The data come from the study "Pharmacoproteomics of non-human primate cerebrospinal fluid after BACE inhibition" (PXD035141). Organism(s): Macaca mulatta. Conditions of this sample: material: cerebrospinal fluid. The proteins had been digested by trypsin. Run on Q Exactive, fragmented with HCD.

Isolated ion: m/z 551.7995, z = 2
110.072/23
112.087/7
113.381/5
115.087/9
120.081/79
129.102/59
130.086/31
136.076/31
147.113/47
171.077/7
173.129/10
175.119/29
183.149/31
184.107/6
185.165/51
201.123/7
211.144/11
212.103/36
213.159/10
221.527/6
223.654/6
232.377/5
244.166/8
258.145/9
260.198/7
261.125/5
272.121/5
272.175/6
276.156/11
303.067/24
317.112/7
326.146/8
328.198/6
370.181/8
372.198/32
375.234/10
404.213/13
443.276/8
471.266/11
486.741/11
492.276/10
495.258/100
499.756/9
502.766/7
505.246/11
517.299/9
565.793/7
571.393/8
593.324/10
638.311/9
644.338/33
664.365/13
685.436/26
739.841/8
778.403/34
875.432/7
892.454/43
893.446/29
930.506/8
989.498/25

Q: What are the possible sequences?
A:
  LPNNFLQEK - 0.99

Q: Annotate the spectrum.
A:
| m/z | ion |
|---|---|
| 147.113 | y(1) |
| 276.156 | y(2) |
| 404.213 | y(3) |
| 517.299 | y(4) |
| 664.365 | y(5) |
| 778.403 | y(6) |
| 892.454 | y(7) |
| 989.498 | y(8) |
| 495.258 | y(8)^2 |
| 211.144 | b(2) |
| 129.102 | y(1)-18 |
| 130.086 | y(1)-17 |
| 258.145 | y(2)-18 |
| 875.432 | y(7)-17 |
| 486.741 | y(8)-17^2 |
| 183.149 | a(2) |
| 184.107 | int(PN-28) |
| 212.103 | int(PN) |
| 326.146 | int(PNN) |
| 120.081 | F immonium |

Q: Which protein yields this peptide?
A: Afamin (AFM, A0A5F7ZHW4), residues 89 to 97 (not unique: other genes encoding it, 1).

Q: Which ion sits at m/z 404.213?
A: The signal at m/z 404.213 corresponds to y(3), namely the last 3 residues (QEK), charge 1+.

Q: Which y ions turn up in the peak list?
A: y1, y2, y3, y4, y5, y6, y7 and y8.